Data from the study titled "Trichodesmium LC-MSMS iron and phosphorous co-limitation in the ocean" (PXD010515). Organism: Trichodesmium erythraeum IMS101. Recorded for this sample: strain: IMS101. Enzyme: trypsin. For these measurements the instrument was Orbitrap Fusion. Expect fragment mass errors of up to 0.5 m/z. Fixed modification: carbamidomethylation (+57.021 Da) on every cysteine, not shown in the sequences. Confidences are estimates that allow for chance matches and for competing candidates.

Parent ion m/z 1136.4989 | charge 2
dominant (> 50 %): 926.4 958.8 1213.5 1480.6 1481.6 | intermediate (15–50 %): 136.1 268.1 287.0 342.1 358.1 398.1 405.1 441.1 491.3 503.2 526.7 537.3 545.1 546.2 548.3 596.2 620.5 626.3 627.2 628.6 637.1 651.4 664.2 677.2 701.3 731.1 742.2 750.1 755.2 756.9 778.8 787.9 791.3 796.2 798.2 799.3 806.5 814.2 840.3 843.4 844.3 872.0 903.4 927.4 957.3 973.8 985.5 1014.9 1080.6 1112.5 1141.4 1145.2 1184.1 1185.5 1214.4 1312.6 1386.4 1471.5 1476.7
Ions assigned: imm Y 136.1; b(3)+ 287.0; a(5)+ 503.2; y(4)+ 626.3; y(13)++ 791.3; y(6)+ 798.2; y(6)+ 13C 799.3; y(7)+ 926.4; y(7)+ 13C 927.4; y(8)+ 1112.5; y(9)+ 1213.5; y(9)+ 13C 1214.4; y(10)+ 1312.6; y(12)+ 1480.6; y(12)+ 13C 1481.6
Candidate peptides:
  DGNPFCTPAVTWQTACYQR (0.99)
Precursor mass error: -0.2 ppm | Share of listed intensity explained: 33% | Source protein: Phosphoenolpyruvate carboxylase (ppc, Q117S5) | Organism: Trichodesmium erythraeum | Measured neutral mass: 2270.983 Da | Stretches of unproven order: D1-N3, P4-C6, P8-A9, T14-A15, C16-R19